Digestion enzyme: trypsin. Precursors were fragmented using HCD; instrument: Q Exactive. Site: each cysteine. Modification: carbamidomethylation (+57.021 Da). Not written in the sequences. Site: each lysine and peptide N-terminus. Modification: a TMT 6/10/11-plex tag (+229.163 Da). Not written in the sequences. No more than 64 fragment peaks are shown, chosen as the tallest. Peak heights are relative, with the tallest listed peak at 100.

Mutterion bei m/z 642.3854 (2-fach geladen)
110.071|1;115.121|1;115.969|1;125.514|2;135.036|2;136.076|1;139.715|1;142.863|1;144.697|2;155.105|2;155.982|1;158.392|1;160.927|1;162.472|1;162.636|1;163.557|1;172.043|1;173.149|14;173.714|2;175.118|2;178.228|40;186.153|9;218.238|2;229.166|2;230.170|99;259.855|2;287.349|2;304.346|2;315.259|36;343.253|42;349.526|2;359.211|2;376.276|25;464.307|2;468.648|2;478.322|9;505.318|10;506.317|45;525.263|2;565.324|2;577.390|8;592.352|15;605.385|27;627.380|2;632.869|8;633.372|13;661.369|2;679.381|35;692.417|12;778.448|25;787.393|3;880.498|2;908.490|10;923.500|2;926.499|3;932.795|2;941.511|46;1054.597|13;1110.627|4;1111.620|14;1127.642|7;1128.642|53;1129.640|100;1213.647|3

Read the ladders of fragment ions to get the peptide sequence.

The precursor at m/z 642.3854 with charge 2+ has a neutral mass of 1282.756 Da.

y series | from C-terminus | start H2O + H+ (19.018):
y1 376.276: +357.258 = K(+229.16)
y2 505.318: +129.042 = E
y3 592.352: +87.034 = S
y4 679.381: +87.029 = S
y5 778.448: +99.067 = V
y6 941.511: +163.063 = Y
From the end of the y ladder to the whole peptide (MH+): 342.25 = L/I with the terminal +229.16

b series read N-terminus first; origin at a proton (1.007):
b1 343.253: +342.246 = L/I with the terminal +229.16
b2 506.317: +163.064 = Y
b3 605.385: +99.068 = V
b4 692.417: +87.032 = S
b6 908.490: +216.073 = a gap, perhaps D + T, or E + S
Last b ion to whole peptide (MH+, less water): 357.26 = K(+229.16)

LYVSSEK matches; calculated mass 1282.754 Da. The ladders do not distinguish L from I.

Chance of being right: 0.99
Peak assignments:
- imm(Y), 136.076
- intact tag, 230.170
- a1, 315.259
- b1, 343.253
- y1, 376.276
- a2, 478.322
- y2, 505.318
- b2, 506.317
- a3, 577.390
- y3, 592.352
- b3, 605.385
- precursor-H2O++, 633.372
- y4-H2O, 661.369
- y4, 679.381
- b4, 692.417
- y5, 778.448
- a6, 880.498
- b6, 908.490
- y6-H2O, 923.500
- y6, 941.511